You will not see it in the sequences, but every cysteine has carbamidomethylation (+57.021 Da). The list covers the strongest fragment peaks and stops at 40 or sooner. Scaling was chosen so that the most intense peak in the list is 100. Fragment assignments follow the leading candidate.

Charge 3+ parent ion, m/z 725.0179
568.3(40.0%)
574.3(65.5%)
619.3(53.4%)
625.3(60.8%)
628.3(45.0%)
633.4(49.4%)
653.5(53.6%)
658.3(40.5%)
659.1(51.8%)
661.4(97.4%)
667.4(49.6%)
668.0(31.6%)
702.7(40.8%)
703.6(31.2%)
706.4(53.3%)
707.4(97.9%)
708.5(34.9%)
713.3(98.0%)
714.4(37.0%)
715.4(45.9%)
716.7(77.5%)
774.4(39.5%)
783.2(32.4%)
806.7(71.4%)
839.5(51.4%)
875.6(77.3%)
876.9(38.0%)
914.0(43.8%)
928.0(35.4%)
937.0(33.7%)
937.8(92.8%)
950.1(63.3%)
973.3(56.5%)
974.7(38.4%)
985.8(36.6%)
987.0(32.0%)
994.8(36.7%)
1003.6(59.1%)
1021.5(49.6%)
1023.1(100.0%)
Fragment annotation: nothing assigned
Assignment: unidentified
Precursor neutral mass: 2172.032 Da

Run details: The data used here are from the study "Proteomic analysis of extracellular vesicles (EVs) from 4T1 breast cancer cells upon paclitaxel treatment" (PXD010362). The sample derives from Mus musculus. Experimental condition: strain: 4T1; material: extracellular vesicles; treatment: paclitaxel; time: 72 h; medium: EV-depleted medium with 5% FBS. Instrument: LTQ Orbitrap Elite. MS2 resolution: low (0.5 m/z tolerance).